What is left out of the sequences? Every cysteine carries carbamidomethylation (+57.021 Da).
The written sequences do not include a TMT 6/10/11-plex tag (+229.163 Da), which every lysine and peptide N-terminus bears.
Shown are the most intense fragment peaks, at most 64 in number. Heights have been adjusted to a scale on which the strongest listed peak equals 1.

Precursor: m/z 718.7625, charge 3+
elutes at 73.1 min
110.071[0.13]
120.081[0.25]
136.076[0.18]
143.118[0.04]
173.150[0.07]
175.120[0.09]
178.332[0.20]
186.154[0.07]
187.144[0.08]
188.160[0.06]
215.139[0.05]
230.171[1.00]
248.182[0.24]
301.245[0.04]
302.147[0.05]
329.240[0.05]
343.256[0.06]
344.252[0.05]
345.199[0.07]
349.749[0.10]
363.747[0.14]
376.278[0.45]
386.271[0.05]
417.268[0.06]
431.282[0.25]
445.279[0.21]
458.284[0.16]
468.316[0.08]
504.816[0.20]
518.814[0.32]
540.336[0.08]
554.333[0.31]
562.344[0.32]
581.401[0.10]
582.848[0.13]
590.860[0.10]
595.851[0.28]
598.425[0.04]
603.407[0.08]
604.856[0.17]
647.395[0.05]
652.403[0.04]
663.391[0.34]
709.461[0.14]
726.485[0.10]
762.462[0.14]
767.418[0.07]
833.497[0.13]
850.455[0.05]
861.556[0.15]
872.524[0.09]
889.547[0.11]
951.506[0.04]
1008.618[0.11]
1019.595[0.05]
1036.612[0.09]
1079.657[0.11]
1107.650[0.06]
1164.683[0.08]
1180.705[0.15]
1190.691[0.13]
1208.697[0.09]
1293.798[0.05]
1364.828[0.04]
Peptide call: RVIQYFATIAVTGEK, 0.99
Mods: only the fixed ones; Formula: C94[13C]8H166N22[15N]2O26; Precursor mass error: +2.0 ppm; Matched intensity: 68%; Precursor neutral mass: 2153.266 Da; Stretches of unproven order: V2-I3, G13-E14
Interpreted peaks: 230.171 [cleaved tag], 376.278 [y1], 663.391 [y4], 518.814 [b6++], 562.344 [y3], 554.333 [b7++], 595.851 [b8-H2O++], 120.081 [immonium F], 445.279 [b5++], 136.076 [immonium Y], 604.856 [b8++], 1180.705 [a8], 861.556 [a5], 709.461 [b4-NH3], 363.747 [b4++], 762.462 [y5], 1190.691 [b8-H2O], 833.497 [y6], 1079.657 [a7], 889.547 [b5], 1008.618 [a6], 581.401 [b3-NH3], 726.485 [b4], 1036.612 [b6], 872.524 [b5-NH3], 1208.697 [b8], 468.316 [b2-NH3], 187.144 [internal TI-CO], 1107.650 [b7], 386.271 [b1], 215.139 [internal TI], 1019.595 [b6-NH3], 598.425 [b3]

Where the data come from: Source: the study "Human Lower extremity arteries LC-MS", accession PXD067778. Material from Homo sapiens was analysed. The study screens proteins in lower extremity arteries from patients with type 2 diabetes and from non-diabetic controls to find therapeutic targets for diabetic vascular complications. Three diabetic and three control artery samples, obtained at amputation, were labelled with a 6-plex TMT and measured together in repeated injections. The sample: material: lower extremity artery. The proteins were cleaved with trypsin. How were the spectra acquired? On TripleTOF 5600, using HCD.